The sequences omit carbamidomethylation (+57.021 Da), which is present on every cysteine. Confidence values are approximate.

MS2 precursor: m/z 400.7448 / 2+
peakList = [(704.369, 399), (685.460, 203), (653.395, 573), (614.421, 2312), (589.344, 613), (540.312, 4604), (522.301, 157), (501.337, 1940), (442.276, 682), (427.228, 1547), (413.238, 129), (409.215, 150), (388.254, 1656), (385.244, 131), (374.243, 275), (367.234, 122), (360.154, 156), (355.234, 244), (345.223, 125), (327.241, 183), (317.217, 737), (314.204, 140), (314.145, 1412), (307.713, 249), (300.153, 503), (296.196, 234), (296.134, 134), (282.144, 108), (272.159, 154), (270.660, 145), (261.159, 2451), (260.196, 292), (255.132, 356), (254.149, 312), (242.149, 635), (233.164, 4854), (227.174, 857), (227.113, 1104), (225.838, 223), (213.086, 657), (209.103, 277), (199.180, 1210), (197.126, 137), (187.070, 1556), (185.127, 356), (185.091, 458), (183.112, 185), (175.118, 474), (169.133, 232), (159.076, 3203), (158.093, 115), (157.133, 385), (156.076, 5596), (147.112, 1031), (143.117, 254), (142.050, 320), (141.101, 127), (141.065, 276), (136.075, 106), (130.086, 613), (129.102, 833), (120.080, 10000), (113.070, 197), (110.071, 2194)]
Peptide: DALLAGLK (prob. 99%)
PTMs: none
Calculated monoisotopic mass: 799.4804 Da
Mass error: -6.6 ppm
Intensity explained: 27%
Backbone bonds with an ion: 7 of 7
Source protein: AT-rich interactive domain-containing protein 2 (ARID2, Q68CP9)
Order taken from the database: none
Assignments: 147.112 (y1); 260.196 (y2); 317.217 (y3); 388.254 (y4); 501.337 (y5); 614.421 (y6); 307.713 (y6(2+)); 685.460 (y7); 187.070 (b2); 300.153 (b3); 413.238 (b4); 129.102 (y1-H2O); 130.086 (y1-NH3); 282.144 (b3-H2O); 159.076 (a2); 272.159 (a3); 385.244 (a4); 242.149 (int. LAG); 355.234 (int. LLAG)

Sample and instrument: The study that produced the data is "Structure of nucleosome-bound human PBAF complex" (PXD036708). The sample material stems from Homo sapiens. Sample conditions: strain: Expi293F; material: purified recombinant PBAF complex bound to acetylated nucleosome; treatment: DSS cross-linking with ADP-BeF3. The proteins were cleaved with trypsin. Fragment spectra were generated by HCD and measured on Q Exactive.